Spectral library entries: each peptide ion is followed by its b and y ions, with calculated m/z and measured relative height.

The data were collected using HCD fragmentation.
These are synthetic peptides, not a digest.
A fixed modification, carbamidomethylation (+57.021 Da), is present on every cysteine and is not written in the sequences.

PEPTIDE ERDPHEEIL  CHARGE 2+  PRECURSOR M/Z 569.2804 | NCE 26
132.102[0.02] "y1"
245.186[0.06] "y2"
286.151[0.01] "b2"
318.148[0.04] "b5 2+"
382.670[0.10] "b6 2+"
401.178[0.42] "b3"
447.191[1.00] "b7 2+"
503.733[0.65] "b8 2+"
504.759[0.02] "y8 2+"
635.290[0.09] "b5"
737.383[0.18] "y6"
764.332[0.06] "b6"
893.375[0.12] "b7"

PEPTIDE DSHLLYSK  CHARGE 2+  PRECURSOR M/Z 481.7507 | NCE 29
147.113[0.35] "y1"
203.066[0.06] "b2"
234.145[0.51] "y2"
340.125[0.56] "b3"
380.721[1.00] "y6 2+"
397.208[0.34] "y3"
424.237[0.44] "y7 2+"
453.209[0.54] "b4"
510.292[0.39] "y4"
566.293[0.41] "b5"
623.376[0.55] "y5"
729.357[0.15] "b6"
760.435[0.15] "y6"
816.389[0.06] "b7"

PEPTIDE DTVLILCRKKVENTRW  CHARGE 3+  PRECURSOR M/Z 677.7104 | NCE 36
205.097[0.06] "y1"
217.082[0.39] "b2"
316.150[0.27] "b3"
429.234[0.14] "b4"
462.246[0.02] "y3"
542.318[0.02] "b5"
576.289[0.09] "y4"
608.849[0.06] "y9 2+"
614.366[0.02] "b10 2+"
688.864[0.24] "y10 2+"
705.331[0.11] "y5"
745.406[0.70] "y11 2+"
801.948[0.97] "y12 2+"
804.400[0.16] "y6"
858.491[1.00] "y13 2+"
908.025[0.32] "y14 2+"
932.495[0.09] "y7"
1060.590[0.06] "y8"

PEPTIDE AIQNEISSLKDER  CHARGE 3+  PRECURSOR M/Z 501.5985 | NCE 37
175.119[0.26] "y1"
185.128[0.14] "b2"
274.145[0.04] "y4 2+"
304.162[0.48] "y2"
313.187[0.03] "b3"
330.687[0.04] "y5 2+"
374.203[0.09] "y6 2+"
417.719[0.30] "y7 2+"
419.188[0.23] "y3"
474.261[0.13] "y8 2+"
538.783[0.05] "y9 2+"
547.283[0.33] "y4"
556.273[0.01] "b5"
595.804[0.07] "y10 2+"
659.833[0.03] "y11 2+"
660.367[0.17] "y5"
747.400[0.34] "y6"
834.432[1.00] "y7"
947.516[0.30] "y8"
1076.558[0.13] "y9"
1190.601[0.04] "y10"

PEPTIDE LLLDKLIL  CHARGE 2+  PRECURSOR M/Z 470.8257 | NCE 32
132.102[0.27] "y1"
227.175[0.70] "b2"
245.186[0.08] "y2"
340.259[0.04] "b3"
455.286[0.07] "b4"
486.365[0.10] "y4"
583.381[1.00] "b5"
601.392[0.18] "y5"
696.465[0.52] "b6"
714.476[0.44] "y6"
809.549[0.08] "b7"
827.560[0.08] "y7"

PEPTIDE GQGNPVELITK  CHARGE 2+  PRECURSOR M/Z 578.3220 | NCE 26
147.113[0.05] "y1"
186.087[0.47] "b2"
243.109[0.09] "b3"
248.160[0.16] "y2"
357.152[0.23] "b4"
361.245[0.09] "y3"
400.250[0.24] "y7 2+"
457.271[0.03] "y8 2+"
474.329[0.09] "y4"
549.811[0.02] "y10 2+"
553.273[0.02] "b6"
603.371[0.10] "y5"
682.315[0.01] "b7"
702.440[0.05] "y6"
795.400[0.02] "b8"
799.492[1.00] "y7"
908.484[0.03] "b9"
913.535[0.10] "y8"
970.557[0.64] "y9"

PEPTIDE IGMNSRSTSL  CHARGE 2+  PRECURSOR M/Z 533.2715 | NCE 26
132.102[0.07] "y1"
171.113[0.17] "b2"
219.134[0.20] "y2"
302.153[0.04] "b3"
320.182[0.01] "y3"
416.196[0.04] "b4"
424.208[0.02] "b8 2+"
448.219[0.17] "y8 2+"
467.724[0.07] "b9 2+"
476.729[0.07] "y9 2+"
563.315[0.05] "y5"
650.347[0.18] "y6"
659.329[0.04] "b6"
746.361[0.05] "b7"
764.390[0.44] "y7"
847.409[0.17] "b8"
895.430[0.29] "y8"
934.441[0.12] "b9"
952.452[1.00] "y9"

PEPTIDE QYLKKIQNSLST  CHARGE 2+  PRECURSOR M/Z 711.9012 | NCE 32
120.066[0.24] "y1"
207.098[1.00] "y2"
292.129[0.97] "b2"
320.182[0.11] "y3"
405.213[0.65] "b3"
533.308[0.13] "b4"
552.314[0.19] "b9 2+"
608.856[0.25] "b10 2+"
649.315[0.17] "y6"
652.372[0.24] "b11 2+"
661.403[0.22] "b5"
774.487[0.27] "b6"
890.494[0.57] "y8"
902.546[0.27] "b7"
1018.589[0.63] "y9"
1103.621[0.14] "b9"
1131.673[0.75] "y10"
1216.705[0.11] "b10"
1294.737[0.08] "y11"

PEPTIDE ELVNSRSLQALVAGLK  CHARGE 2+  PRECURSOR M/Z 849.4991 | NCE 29
147.113[0.57] "y1"
243.134[0.19] "b2"
260.197[0.33] "y2"
317.218[0.71] "y3"
388.255[1.00] "y4"
456.245[0.05] "b4"
487.324[0.40] "y5"
514.280[0.16] "b9 2+"
549.799[0.95] "b10 2+"
600.408[0.09] "y6"
606.341[0.52] "b11 2+"
621.880[0.04] "y12 2+"
655.875[0.27] "b12 2+"
671.445[0.14] "y7"
678.902[0.09] "y13 2+"
691.394[0.11] "b13 2+"
699.378[0.08] "b6"
719.904[0.23] "b14 2+"
728.436[0.06] "y14 2+"
776.446[0.03] "b15 2+"
784.978[0.29] "y15 2+"
786.410[0.06] "b7"
799.504[0.07] "y8"
899.495[0.08] "b8"
999.620[0.15] "y10"
1027.553[0.17] "b9"
1098.590[0.34] "b10"
1211.674[0.49] "b11"
1310.743[0.61] "b12"
1356.796[0.05] "y13"
1381.780[0.38] "b13"
1438.801[0.41] "b14"
1551.885[0.26] "b15"

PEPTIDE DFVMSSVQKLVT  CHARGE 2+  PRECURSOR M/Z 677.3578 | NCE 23
120.066[0.10] "y1"
219.134[0.24] "y2"
263.103[0.22] "b2"
362.171[0.31] "b3"
460.313[0.05] "y4"
493.212[0.09] "b4"
496.776[0.02] "y9 2+"
511.752[1.00] "b9 2+"
546.310[0.03] "y10 2+"
568.294[0.77] "b10 2+"
580.244[0.06] "b5"
588.372[0.06] "y5"
617.829[0.37] "b11 2+"
667.276[0.02] "b6"
687.440[0.03] "y6"
766.344[0.03] "b7"
774.472[0.06] "y7"
861.504[0.14] "y8"
894.403[0.08] "b8"
992.544[0.14] "y9"
1022.498[0.28] "b9"
1091.613[0.03] "y10"
1135.582[0.64] "b10"
1234.650[0.07] "b11"

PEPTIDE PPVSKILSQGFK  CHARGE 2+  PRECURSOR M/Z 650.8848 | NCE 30
147.113[0.18] "y1"
195.113[0.05] "b2"
294.181[0.15] "y2"
351.203[0.10] "y3"
381.213[0.03] "b4"
504.298[0.08] "y9 2+"
509.308[0.08] "b5"
553.832[0.05] "y10 2+"
566.293[0.10] "y5"
577.832[0.05] "b11 2+"
602.358[1.00] "y11 2+"
679.377[0.13] "y6"
735.476[0.05] "b7"
792.461[0.15] "y7"
920.556[0.05] "y8"
950.567[0.05] "b9"
1007.588[0.28] "y9"
1106.657[0.13] "y10"
1154.657[0.05] "b11"
1203.710[0.18] "y11"